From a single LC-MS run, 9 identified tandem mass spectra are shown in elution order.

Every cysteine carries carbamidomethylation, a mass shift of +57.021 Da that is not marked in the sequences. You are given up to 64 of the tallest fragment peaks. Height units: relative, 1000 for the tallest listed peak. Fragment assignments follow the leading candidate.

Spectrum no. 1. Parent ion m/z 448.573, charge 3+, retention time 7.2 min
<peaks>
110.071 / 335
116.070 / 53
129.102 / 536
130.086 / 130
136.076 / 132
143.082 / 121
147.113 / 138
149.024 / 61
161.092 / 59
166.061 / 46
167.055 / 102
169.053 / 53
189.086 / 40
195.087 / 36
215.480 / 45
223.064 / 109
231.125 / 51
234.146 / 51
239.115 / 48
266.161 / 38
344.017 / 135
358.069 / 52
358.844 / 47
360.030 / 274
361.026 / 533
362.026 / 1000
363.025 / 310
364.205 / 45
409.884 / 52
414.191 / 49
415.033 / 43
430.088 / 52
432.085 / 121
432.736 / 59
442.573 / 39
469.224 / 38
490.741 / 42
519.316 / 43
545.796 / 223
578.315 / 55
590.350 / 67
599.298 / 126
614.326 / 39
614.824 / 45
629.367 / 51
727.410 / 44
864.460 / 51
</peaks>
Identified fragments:
immonium H: 110.071
y1-H2O: 129.102
y1-NH3: 130.086
immonium Y: 136.076
y1: 147.113
a2: 161.092
b2: 189.086
y2: 234.146
y7++: 364.205
y8++: 432.736
precursor-H2O+++: 442.573
b9-NH3++: 490.741
y5: 519.316
y10++: 578.315
y6: 590.350
b11++: 599.298
y7: 727.410
y8: 864.460
ID: STYKHHAATLSK
Confidence: confident
Formula: C59H94N18O18
Calculated monoisotopic mass: 1342.6993 Da
Explained intensity: 34%
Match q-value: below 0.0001
Protein: Translation initiation factor eIF2B subunit epsilon (100124261, A0A7M7GI76)
Taxon: Nasonia vitripennis

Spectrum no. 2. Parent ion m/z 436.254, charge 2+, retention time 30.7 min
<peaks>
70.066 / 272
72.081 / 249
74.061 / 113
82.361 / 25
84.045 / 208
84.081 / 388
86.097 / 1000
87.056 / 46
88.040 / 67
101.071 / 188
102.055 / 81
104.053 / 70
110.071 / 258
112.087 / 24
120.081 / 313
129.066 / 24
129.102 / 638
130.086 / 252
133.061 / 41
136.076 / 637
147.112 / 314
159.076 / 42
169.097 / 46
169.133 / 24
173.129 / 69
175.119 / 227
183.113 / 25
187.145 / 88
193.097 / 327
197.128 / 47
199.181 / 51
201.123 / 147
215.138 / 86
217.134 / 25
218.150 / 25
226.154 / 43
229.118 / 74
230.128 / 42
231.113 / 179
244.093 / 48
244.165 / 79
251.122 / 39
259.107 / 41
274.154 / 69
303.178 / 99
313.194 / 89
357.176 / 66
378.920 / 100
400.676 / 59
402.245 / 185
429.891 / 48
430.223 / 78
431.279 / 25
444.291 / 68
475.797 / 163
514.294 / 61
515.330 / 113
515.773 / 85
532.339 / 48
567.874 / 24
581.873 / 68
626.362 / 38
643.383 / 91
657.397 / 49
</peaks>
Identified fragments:
immonium V: 72.081
immonium Q-NH3: 84.045
immonium L/I: 86.097
immonium D: 88.040
immonium Q: 101.071
immonium R-NH3: 112.087
y1: 175.119
a2: 201.123
b2: 229.118
y3: 303.178
b3: 357.176
y4: 402.245
y5: 515.330
y6-NH3: 626.362
y6: 643.383
ID: LDQLVAGR
Confidence: confident
Formula: C37H66N12O12
Calculated monoisotopic mass: 870.4923 Da
Explained intensity: 32%
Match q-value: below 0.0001
Protein: Tyrosinase copper-binding domain-containing protein (A0A7M7Q8P5)
Taxon: Nasonia vitripennis

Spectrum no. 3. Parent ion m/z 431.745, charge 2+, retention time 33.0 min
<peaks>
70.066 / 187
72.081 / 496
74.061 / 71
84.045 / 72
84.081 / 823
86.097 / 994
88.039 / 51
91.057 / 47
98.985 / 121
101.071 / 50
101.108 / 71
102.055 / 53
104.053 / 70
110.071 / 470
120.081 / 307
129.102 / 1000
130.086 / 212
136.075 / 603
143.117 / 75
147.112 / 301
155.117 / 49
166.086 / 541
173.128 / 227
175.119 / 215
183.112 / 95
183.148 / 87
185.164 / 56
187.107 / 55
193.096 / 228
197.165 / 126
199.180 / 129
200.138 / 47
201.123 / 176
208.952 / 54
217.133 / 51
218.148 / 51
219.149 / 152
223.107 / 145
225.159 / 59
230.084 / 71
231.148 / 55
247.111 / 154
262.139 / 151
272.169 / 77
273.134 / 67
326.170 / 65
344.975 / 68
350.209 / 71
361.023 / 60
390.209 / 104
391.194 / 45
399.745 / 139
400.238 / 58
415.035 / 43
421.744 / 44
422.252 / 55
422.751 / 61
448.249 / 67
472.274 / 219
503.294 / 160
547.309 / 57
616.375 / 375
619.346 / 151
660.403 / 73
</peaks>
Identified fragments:
immonium V: 72.081
immonium T: 74.061
immonium L/I: 86.097
immonium M: 104.053
y1: 175.119
b2-CH4SO: 183.112
b2: 247.111
y3: 390.209
precursor-CH4SO++: 399.745
y4: 503.294
y5: 616.375
ID: VM[Oxidation]LLTNR
Confidence: confident
Formula: C36H67N11O11S
Calculated monoisotopic mass: 861.4742 Da
Explained intensity: 26%
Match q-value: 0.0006

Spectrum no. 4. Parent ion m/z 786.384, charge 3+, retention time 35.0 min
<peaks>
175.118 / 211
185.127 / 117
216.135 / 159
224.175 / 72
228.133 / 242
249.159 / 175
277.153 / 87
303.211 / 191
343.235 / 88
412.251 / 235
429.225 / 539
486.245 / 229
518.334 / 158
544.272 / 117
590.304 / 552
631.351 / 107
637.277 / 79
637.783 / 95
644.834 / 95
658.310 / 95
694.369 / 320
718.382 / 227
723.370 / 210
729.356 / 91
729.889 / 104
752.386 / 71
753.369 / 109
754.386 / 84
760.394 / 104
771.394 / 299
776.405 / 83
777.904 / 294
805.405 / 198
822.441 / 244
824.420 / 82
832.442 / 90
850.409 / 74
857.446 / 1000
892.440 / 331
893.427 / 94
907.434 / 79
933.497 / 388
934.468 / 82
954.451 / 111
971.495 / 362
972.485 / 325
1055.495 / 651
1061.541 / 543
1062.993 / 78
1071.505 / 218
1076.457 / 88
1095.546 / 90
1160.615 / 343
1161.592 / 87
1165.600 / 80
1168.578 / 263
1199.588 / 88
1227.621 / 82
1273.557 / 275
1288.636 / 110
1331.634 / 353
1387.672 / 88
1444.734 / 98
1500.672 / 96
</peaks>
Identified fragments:
b2: 216.135
y2: 303.211
y7++: 429.225
y8++: 486.245
b6: 544.272
y5: 631.351
b13++: 637.277
b13++ iso1: 637.783
b7: 658.310
b8-NH3: 754.386
y6: 760.394
b8: 771.394
y15++: 850.409
y7: 857.446
y16++: 907.434
b10-H2O: 954.451
y8: 971.495
b10: 972.485
y20-NH3++: 1062.993
y20++: 1071.505
y10: 1199.588
b13: 1273.557
b15: 1500.672
ID: SKGDGVNISNGEDINPENVDRK
Confidence: confident
Formula: C95H157N31O39
Calculated monoisotopic mass: 2356.1255 Da
Explained intensity: 38%
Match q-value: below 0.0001
Protein: GCS light chain (100120263, A0A7M7G4I6)
Taxon: Nasonia vitripennis
Another precursor seems to contribute: IAVQVQTNKPFNGR [z=2] - y1 175.118, b2 185.127, b4 412.251, y5 590.304, y7 832.442, y9 1061.541, y10 1160.615

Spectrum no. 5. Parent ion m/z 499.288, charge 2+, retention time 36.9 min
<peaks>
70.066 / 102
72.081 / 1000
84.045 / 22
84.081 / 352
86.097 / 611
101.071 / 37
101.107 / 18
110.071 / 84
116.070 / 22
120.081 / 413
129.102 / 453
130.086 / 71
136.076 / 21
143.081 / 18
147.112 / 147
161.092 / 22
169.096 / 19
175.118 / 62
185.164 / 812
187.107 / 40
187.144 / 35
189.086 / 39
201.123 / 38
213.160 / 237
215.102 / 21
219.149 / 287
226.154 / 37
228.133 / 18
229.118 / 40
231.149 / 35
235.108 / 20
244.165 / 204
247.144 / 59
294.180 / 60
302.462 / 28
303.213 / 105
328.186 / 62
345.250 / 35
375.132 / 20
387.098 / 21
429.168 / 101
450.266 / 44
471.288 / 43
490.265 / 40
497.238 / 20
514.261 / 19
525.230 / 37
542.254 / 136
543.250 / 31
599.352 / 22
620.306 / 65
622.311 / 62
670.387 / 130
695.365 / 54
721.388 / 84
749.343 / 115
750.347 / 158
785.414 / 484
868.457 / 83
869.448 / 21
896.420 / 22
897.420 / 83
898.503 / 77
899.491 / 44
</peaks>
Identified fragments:
immonium P: 70.066
immonium V: 72.081
immonium Q-NH3: 84.045
immonium K-NH3: 84.081
immonium L/I: 86.097
immonium Q: 101.071
immonium K: 101.107
y1-H2O: 129.102
y1-NH3: 130.086
y1: 147.112
a2: 185.164
int(LD-CO): 201.123
b2: 213.160
y2-H2O: 226.154
int(NL): 228.133
int(LD): 229.118
y2: 244.165
b3: 328.186
y4: 471.288
y5: 599.352
y6: 670.387
y7: 785.414
y8: 898.503
ID: VLDAQNLPK
Confidence: confident
Formula: C44H76N12O14
Calculated monoisotopic mass: 996.5604 Da
Explained intensity: 65%
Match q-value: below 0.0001
Protein: SUMO-activating enzyme subunit 1 (100123459, A0A7M7LJV1)
Taxon: Nasonia vitripennis
Another precursor seems to contribute: VFECDVVK [z=2] - b2 247.144, y3 345.250, y5 620.306, y6 749.343, y7 896.420

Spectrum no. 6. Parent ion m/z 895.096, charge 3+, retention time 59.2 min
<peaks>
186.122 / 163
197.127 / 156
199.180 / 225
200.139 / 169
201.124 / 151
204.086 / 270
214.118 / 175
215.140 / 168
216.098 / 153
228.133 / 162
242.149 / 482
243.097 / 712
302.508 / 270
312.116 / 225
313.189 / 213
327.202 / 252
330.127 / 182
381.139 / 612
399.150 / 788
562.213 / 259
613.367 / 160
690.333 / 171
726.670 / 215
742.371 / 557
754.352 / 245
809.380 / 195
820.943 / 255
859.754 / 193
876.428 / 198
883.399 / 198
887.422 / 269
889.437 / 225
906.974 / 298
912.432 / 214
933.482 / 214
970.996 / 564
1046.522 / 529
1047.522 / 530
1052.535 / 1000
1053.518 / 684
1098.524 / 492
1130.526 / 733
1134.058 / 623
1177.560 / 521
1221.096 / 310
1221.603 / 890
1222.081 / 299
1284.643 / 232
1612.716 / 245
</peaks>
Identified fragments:
b2: 243.097
b3-H2O: 312.116
b3: 330.127
b4-H2O: 399.150
b5-H2O: 562.213
y13++: 820.943
y15++: 906.974
y16++: 970.996
y17++: 1052.535
y18++: 1134.058
y19++: 1177.560
y20++: 1221.096
b13: 1612.716
ID: [Acetyl]-AESSYYQGDYIRHPVVYELSHK
Confidence: fairly confident
Formula: C122H175N31O38
Calculated monoisotopic mass: 2682.2714 Da
Explained intensity: 35%
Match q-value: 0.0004
Protein: protein kinase C (A0A7M7H3Q4)
Taxon: Nasonia vitripennis

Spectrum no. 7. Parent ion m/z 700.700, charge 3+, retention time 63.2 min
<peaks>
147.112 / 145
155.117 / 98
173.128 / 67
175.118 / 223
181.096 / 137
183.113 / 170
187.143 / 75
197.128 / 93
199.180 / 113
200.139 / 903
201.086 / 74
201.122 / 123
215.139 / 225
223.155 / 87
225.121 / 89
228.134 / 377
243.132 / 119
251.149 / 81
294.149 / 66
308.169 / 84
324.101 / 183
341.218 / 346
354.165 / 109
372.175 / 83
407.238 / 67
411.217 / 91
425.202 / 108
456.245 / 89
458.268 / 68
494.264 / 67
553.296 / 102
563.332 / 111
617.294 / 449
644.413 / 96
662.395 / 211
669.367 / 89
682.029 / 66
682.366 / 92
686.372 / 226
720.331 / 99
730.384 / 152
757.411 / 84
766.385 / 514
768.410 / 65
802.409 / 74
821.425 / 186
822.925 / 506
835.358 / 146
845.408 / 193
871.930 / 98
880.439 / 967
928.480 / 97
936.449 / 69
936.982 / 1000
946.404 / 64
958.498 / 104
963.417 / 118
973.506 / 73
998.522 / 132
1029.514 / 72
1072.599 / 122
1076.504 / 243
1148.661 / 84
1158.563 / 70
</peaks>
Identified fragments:
y1: 175.118
a2: 200.139
b2: 228.134
b3: 341.218
b4: 456.245
y7++: 458.268
y5: 644.413
y12++: 686.372
b13-NH3++: 720.331
y13++: 766.385
y14++: 822.925
y15-NH3++: 871.930
y15++: 880.439
y16++: 936.982
ID: NLLDLCGGNIDRDLKVER
Confidence: fairly confident
Formula: C87H150N28O30S
Calculated monoisotopic mass: 2099.0793 Da
Explained intensity: 49%
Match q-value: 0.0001
Another precursor seems to contribute: EIEALDLPPM[Oxidation]EK [z=2] - y1 147.112, b2 243.132, b3 372.175, y5 617.294, y7 845.408, y10 1158.563

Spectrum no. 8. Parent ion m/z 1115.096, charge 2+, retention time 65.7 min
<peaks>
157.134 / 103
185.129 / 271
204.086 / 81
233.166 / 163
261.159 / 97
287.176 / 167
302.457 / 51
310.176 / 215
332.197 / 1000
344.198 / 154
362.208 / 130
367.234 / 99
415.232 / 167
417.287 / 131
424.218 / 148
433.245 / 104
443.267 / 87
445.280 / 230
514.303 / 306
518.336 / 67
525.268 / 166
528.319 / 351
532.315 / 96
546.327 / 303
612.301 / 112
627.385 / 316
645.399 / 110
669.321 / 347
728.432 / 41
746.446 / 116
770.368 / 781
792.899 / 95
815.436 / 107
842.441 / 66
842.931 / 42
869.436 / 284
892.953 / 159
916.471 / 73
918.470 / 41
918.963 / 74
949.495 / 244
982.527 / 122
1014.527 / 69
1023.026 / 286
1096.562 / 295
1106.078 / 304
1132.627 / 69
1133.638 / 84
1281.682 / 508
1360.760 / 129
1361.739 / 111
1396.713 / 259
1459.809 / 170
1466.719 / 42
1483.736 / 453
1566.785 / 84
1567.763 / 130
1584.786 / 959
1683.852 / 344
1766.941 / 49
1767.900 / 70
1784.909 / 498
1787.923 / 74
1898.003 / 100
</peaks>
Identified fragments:
a2: 157.134
b2: 185.129
int(IF-CO): 233.166
int(IF): 261.159
y2: 310.176
b3: 332.197
int(FIT-H2O): 344.198
int(FIT): 362.208
a4: 417.287
y3: 424.218
b4: 445.280
a5: 518.336
y4: 525.268
b5-H2O: 528.319
b5: 546.327
y5: 612.301
b6-H2O: 627.385
b6: 645.399
y6: 669.321
b7-H2O: 728.432
b7: 746.446
y7: 770.368
y15++: 792.899
y16++: 842.441
y8: 869.436
y17++: 892.953
y18++: 949.495
y9: 982.527
y19-NH3++: 1014.527
y19++: 1023.026
y10: 1096.562
precursor-H2O++: 1106.078
b11: 1133.638
y12: 1281.682
b13: 1360.760
y13: 1396.713
b14: 1459.809
y14-NH3: 1466.719
y14: 1483.736
y15-H2O: 1566.785
y15-NH3: 1567.763
y15: 1584.786
y16: 1683.852
y17-NH3: 1767.900
y17: 1784.909
y18: 1898.003
ID: AIFITVTSDGKNLVTGSTNYK
Confidence: confident
Formula: C99H161N25O33
Calculated monoisotopic mass: 2228.1689 Da
Explained intensity: 86%
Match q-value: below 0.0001
Protein: Apolipophorins (100120378, A0A7M7G5E8)
Taxon: Nasonia vitripennis

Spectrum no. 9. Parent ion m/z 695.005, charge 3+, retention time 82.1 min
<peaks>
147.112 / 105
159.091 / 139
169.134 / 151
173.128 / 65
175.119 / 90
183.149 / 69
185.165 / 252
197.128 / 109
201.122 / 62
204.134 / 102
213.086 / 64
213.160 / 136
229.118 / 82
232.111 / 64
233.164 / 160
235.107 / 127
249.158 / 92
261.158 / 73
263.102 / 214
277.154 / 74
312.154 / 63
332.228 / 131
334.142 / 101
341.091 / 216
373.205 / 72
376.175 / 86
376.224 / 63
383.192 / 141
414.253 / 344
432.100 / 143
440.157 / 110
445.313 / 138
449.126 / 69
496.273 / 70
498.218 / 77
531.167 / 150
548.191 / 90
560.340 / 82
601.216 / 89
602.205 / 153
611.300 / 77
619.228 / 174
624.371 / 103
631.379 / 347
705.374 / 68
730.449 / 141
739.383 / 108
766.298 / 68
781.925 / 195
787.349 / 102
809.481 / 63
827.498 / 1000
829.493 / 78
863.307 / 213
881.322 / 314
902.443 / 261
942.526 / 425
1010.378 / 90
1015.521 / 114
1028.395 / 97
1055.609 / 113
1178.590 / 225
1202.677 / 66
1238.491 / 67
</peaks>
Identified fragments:
y1: 147.112
int(PV-CO): 169.134
int(PV): 197.128
int(LD-CO): 201.122
y2: 204.134
int(DP): 213.086
int(LD): 229.118
int(FL-CO): 233.164
int(FD-CO): 235.107
int(FL): 261.158
int(FD): 263.102
int(DPV): 312.154
y3: 332.228
int(AFD): 334.142
int(DPVA): 383.192
y8++: 414.253
b3-NH3: 432.100
y4: 445.313
b3: 449.126
int(PVADL): 496.273
b4-NH3: 531.167
b4: 548.191
y5: 560.340
b5-H2O: 601.216
b5-NH3: 602.205
b5: 619.228
int(PVADLK): 624.371
y6: 631.379
y7: 730.449
b6: 766.298
y8-H2O: 809.481
y8: 827.498
b7-H2O: 863.307
b7: 881.322
y9: 942.526
b8-H2O: 1010.378
b8: 1028.395
y10: 1055.609
y11: 1202.677
b10-H2O: 1238.491
ID: QCCVAFDFLDPVADLKGK
Confidence: confident
Formula: C92H143N23O28S2
Calculated monoisotopic mass: 2081.9914 Da
Explained intensity: 69%
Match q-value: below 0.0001

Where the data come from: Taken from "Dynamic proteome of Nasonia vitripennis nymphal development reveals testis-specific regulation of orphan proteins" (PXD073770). Sample from Nasonia vitripennis. The digest was prepared with trypsin. Mass spectrometer used: Q Exactive HF.